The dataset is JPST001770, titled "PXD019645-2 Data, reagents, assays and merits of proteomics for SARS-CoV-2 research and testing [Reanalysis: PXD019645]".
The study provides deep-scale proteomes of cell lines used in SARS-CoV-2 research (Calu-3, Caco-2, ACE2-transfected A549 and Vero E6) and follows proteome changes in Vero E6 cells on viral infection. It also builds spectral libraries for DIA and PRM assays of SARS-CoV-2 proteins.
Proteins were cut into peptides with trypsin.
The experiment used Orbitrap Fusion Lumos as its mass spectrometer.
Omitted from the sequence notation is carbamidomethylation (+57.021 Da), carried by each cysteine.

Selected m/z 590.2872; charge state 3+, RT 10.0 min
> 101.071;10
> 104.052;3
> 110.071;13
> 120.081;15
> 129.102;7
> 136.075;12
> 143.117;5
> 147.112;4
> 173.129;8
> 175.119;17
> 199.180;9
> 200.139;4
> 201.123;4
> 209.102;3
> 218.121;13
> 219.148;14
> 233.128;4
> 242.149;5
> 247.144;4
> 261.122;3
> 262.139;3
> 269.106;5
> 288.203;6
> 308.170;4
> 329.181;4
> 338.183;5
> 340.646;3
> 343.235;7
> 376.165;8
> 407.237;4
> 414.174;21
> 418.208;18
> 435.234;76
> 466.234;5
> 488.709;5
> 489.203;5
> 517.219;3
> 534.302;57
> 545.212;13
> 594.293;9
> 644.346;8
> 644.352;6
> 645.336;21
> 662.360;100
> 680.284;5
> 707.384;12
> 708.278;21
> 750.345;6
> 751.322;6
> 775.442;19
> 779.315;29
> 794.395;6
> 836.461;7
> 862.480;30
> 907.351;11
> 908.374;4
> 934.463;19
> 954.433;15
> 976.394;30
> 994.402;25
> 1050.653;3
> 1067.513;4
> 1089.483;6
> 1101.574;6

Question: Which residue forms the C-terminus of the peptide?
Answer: Arginine [R].

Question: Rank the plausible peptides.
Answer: FEHMYAQSLQVPYR, 0.99

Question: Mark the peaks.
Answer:
101.071: imm(Q)
104.052: imm(M)
110.071: imm(H)
120.081: imm(F)
136.075: imm(Y)
173.129: internal-SL-CO
175.119: y1
201.123: internal-SL
218.121: y3^2+
233.128: internal-PY-CO
242.149: internal-LQ
261.122: internal-PY
269.106: internal-HM
329.181: internal-QSL
338.183: y2
414.174: b3
418.208: y3-NH3
435.234: y3
517.219: a4
534.302: y4
545.212: b4
645.336: y5-NH3
662.360: y5
680.284: a5
708.278: b5
751.322: a6
775.442: y6
779.315: b6
862.480: y7
976.394: b8-H2O
994.402: b8
1089.483: b9-H2O

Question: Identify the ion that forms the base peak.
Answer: The peak at m/z 662.360 is assigned to y5, which represents the last 5 residues (QVPYR), charge 1+.

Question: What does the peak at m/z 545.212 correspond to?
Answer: The peak at m/z 545.212 is b4: the first 4 residues (FEHM), charge 1+.

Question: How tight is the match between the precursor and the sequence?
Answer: Theory gives m/z 590.2874; the error is then -0.3 ppm.